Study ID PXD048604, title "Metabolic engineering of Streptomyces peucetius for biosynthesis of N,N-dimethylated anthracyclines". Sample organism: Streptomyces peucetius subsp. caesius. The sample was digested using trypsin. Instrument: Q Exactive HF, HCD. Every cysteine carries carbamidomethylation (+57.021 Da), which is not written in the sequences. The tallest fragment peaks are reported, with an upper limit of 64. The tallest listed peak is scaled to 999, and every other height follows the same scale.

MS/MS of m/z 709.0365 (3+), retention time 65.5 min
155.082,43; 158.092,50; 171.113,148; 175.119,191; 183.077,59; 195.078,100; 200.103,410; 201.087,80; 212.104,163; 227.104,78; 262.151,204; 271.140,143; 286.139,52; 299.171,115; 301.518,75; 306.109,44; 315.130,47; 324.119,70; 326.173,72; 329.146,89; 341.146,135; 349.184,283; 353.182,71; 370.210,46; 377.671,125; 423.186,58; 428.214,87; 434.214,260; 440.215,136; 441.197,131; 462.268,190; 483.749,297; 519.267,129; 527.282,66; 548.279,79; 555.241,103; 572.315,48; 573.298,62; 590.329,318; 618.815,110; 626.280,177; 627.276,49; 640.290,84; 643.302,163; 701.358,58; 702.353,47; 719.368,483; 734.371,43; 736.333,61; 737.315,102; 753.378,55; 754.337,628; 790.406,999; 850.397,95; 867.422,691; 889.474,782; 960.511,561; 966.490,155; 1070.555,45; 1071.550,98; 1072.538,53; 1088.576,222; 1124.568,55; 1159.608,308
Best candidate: NPEVDAQLVAQAVAEQLSSR
Confidence: confident, 99%
PTMs: none | Elemental formula: C89H149N27O33 | Theoretical neutral mass: 2124.0811 Da | Mass error: +3.1 ppm | Backbone bonds with an ion: 18 of 19 | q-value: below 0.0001 | From protein: Small ribosomal subunit protein uS3 (rpsC, A0ABY6ID65) | Organism: Streptomyces peucetius | Neutral mass: 2124.088 Da
Peak labels: 175.119 = y1; 262.151 = y2; 349.184 = y3; 462.268 = y4; 590.329 = y5; 719.368 = y6; 790.406 = y7; 889.474 = y8; 960.511 = y9; 1088.576 = y10; 1159.608 = y11; 212.104 = b2; 341.146 = b3; 440.215 = b4; 555.241 = b5; 626.280 = b6; 754.337 = b7; 867.422 = b8; 966.490 = b9; 158.092 = y1-17; 572.315 = y5-18; 573.298 = y5-17; 701.358 = y6-18; 1070.555 = y10-18; 1071.550 = y10-17; 195.078 = b2-17; 324.119 = b3-17; 423.186 = b4-17; 736.333 = b7-18; 737.315 = b7-17; 850.397 = b8-17; 171.113 = int(VA); 183.077 = int(AE-18); 200.103 = int(AQ); 201.087 = int(AE); 227.104 = int(PE); 271.140 = int(AQA); 286.139 = int(VDA); 299.171 = int(VAQ); 315.130 = int(DAQ); 326.173 = int(PEV); 329.146 = int(AEQ); 370.210 = int(VAQA); 428.214 = int(DAQL); 441.197 = int(PEVD); 640.290 = int(PEVDAQ)